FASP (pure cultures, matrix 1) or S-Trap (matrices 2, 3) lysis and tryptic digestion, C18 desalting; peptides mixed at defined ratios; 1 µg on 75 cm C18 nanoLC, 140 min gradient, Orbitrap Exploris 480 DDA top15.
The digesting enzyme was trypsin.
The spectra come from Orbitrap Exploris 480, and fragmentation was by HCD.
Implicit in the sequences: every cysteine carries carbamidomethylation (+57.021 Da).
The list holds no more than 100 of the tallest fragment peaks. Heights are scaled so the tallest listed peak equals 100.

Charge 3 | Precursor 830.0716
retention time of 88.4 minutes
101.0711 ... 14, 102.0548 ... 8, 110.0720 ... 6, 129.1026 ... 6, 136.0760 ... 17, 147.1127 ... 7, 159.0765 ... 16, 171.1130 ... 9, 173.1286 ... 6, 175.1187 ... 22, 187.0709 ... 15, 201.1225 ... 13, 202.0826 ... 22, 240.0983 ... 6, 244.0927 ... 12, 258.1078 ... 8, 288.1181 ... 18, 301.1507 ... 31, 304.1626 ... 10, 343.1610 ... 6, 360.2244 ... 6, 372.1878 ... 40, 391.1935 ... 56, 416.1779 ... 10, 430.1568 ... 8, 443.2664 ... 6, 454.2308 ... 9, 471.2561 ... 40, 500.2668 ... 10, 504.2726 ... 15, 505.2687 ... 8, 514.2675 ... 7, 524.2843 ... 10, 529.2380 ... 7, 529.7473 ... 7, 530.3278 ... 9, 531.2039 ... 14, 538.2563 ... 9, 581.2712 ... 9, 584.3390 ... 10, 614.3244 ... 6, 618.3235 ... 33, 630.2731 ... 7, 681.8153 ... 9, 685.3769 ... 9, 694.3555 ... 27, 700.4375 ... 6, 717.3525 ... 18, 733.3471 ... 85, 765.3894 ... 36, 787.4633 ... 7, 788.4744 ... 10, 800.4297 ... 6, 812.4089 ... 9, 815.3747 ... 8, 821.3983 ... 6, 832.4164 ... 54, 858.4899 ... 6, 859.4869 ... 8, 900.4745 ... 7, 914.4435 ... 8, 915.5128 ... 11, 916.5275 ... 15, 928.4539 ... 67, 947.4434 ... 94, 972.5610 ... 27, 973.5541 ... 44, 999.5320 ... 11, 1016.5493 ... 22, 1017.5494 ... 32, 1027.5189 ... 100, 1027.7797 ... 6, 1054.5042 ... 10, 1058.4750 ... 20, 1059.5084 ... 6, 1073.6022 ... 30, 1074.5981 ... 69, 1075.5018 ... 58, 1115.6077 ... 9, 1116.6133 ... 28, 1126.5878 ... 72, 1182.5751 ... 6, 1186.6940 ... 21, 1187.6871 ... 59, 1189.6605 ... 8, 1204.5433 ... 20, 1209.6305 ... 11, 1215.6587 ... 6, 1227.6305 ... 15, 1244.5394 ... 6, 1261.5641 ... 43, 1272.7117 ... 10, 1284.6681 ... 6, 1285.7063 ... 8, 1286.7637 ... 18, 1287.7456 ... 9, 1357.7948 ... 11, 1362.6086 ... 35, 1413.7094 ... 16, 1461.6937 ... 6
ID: LDNTHLAYVVTGEQDVDNISER (0.99)
Error: +2.1 ppm
Share of listed intensity explained: 60%
Cleavages seen: 18 of 21
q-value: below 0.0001
Observed mass: 2487.193 Da
Residues whose order the peaks leave open: L1-N3, T4-H5
Peak identities:
101.07	Imm-Q
102.05	Imm-E
110.07	Imm-H
136.08	Imm-Y
159.08	TG internal
175.12	y1
187.07	GE internal
201.12	a2
240.10	EQ-H2O internal
244.09	QD internal
258.11	EQ internal
288.12	TGE internal
301.15	y5-NH3++
304.16	y2
343.16	b3
391.19	y3
416.18	TGEQ internal
430.16	GEQD internal
504.27	y4
505.27	b9-H2O++
514.27	b9++
529.75	y9-NH3++
538.26	y9++
581.27	b5
614.32	b11++
618.32	y5
681.82	y12++
694.36	b6
733.35	y6
765.39	b7
815.37	y7-NH3
832.42	y7
928.45	b8
947.44	y8
999.53	a9
1027.52	b9
1058.48	y9-NH3
1075.50	y9
1126.59	b10
1204.54	y10
1209.63	b11-H2O
1227.63	b11
1244.54	y11-NH3
1261.56	y11
1284.67	b12
1362.61	y12
1413.71	b13
1461.69	y13
Probably co-isolated: SNVAVITGGASGIGLAAAK/2 at m/z 828.97, with y1 147.11, b2 202.08, y4 360.22, b4 372.19, b5 471.26, y6 530.33, b6 584.34, y8 700.44, y9 787.46, y13 1073.60